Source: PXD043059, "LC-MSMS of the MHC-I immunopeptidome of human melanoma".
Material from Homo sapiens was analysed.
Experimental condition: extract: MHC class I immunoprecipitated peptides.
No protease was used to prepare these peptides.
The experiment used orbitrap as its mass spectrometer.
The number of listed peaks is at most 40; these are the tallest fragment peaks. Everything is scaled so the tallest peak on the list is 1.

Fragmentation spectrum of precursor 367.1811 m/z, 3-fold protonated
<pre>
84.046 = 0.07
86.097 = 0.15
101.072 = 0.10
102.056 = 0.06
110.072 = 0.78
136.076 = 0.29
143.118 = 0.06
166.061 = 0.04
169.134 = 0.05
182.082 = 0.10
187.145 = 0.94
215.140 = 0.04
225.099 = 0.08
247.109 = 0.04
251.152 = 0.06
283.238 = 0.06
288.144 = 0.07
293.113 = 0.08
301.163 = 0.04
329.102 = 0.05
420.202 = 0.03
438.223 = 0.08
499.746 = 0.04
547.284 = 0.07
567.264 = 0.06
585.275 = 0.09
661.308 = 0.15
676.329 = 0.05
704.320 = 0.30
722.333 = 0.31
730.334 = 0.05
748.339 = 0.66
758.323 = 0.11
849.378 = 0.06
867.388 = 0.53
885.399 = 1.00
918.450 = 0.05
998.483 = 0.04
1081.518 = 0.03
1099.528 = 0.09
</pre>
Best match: TIHSGRHEY
Estimated probability: 99%
Other possibilities: none
Mods: none; Precursor mass error: +0.7 ppm; Bond coverage: 5 of 8; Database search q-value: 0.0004; Species: Homo sapiens
Interpreted peaks: 84.046 is imm(E-H2O); 86.097 is imm(L/I); 102.056 is imm(E); 110.072 is imm(H); 136.076 is imm(Y); 182.082 is y1; 187.145 is a2; 215.140 is b2; 225.099 is internal HS; 251.152 is internal IH; 293.113 is y2-H2O; 301.163 is internal SGR; 438.223 is internal HSGR; 499.746 is y8^2+; 661.308 is y5; 730.334 is y6-H2O; 748.339 is y6; 867.388 is y7-H2O; 885.399 is y7; 918.450 is b8; 998.483 is y8; 1099.528 is prec